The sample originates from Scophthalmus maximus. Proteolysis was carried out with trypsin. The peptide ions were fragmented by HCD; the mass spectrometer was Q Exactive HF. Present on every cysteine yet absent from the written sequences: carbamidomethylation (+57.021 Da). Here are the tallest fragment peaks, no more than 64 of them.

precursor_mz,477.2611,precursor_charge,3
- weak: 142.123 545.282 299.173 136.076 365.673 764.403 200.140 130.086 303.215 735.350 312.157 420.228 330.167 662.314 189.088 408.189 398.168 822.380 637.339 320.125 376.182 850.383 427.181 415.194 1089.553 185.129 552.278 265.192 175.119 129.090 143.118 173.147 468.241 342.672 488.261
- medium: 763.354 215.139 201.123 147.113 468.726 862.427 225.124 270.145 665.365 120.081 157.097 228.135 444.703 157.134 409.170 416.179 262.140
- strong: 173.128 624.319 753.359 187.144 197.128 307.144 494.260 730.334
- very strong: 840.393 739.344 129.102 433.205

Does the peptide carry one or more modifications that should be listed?
No modifications to list.

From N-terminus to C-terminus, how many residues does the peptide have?
Length: 13 residues.

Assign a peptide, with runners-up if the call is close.
GVAINLVTEDDKR (confidence 0.99)

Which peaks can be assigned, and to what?
175.119 -> y1; 303.215 -> y2; 662.314 -> y5; 763.354 -> y6; 862.427 -> y7; 488.261 -> y8++; 1089.553 -> y9; 545.282 -> y9++; 637.339 -> y11++; 157.097 -> b2; 228.135 -> b3; 129.102 -> a2; 200.140 -> a3
Another precursor seems to contribute: ITDFGLCK, charge 2, m/z 477.24; its peaks: 147.113 -> y1; 215.139 -> b2; 307.144 -> y2; 330.167 -> b3; 420.228 -> y3; 624.319 -> y5; 739.344 -> y6; 840.393 -> y7